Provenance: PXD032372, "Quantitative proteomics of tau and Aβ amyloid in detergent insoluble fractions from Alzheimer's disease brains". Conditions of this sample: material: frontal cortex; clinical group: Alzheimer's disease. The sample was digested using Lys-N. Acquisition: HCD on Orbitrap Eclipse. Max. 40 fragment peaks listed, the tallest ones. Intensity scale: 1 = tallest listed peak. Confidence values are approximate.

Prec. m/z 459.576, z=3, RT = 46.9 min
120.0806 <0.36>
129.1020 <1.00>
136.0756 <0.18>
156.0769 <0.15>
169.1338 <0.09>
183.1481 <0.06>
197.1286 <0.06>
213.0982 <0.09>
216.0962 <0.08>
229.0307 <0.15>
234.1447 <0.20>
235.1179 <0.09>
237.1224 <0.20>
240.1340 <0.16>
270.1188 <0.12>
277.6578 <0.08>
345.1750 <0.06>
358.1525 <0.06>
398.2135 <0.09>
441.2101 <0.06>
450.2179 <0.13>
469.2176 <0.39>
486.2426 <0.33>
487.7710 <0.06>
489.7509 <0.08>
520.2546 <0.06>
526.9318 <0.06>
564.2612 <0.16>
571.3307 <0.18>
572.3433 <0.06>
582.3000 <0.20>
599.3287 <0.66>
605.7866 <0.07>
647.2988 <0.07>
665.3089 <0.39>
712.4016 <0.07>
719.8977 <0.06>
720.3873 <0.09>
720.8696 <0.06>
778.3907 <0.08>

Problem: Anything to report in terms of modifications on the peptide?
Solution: No.

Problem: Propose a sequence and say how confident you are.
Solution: KGWNILTNSEKS
Est. probability: 99%

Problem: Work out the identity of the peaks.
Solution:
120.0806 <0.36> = unknown
129.1020 <1.00> = unknown
136.0756 <0.18> = unknown
156.0769 <0.15> = unknown
169.1338 <0.09> = unknown
183.1481 <0.06> = unknown
197.1286 <0.06> = unknown
213.0982 <0.09> = unknown
216.0962 <0.08> = TN internal
229.0307 <0.15> = unknown
234.1447 <0.20> = y2
235.1179 <0.09> = unknown
237.1224 <0.20> = unknown
240.1340 <0.16> = unknown
270.1188 <0.12> = unknown
277.6578 <0.08> = unknown
345.1750 <0.06> = y3-H2O
358.1525 <0.06> = GWN internal
398.2135 <0.09> = unknown
441.2101 <0.06> = unknown
450.2179 <0.13> = y4
469.2176 <0.39> = b4-NH3
486.2426 <0.33> = b4
487.7710 <0.06> = unknown
489.7509 <0.08> = unknown
520.2546 <0.06> = unknown
526.9318 <0.06> = unknown
564.2612 <0.16> = y5
571.3307 <0.18> = a5
572.3433 <0.06> = unknown
582.3000 <0.20> = b5-NH3
599.3287 <0.66> = b5
605.7866 <0.07> = unknown
647.2988 <0.07> = y6-H2O
665.3089 <0.39> = y6
712.4016 <0.07> = unknown
719.8977 <0.06> = unknown
720.3873 <0.09> = unknown
720.8696 <0.06> = unknown
778.3907 <0.08> = y7

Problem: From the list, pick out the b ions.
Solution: b4 and b5.

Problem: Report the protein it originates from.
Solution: NADH-ubiquinone oxidoreductase 75 kDa subunit, mitochondrial (NDUFS1, P28331), residues 98 to 109.

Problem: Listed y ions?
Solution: y2, y4, y5, y6 and y7.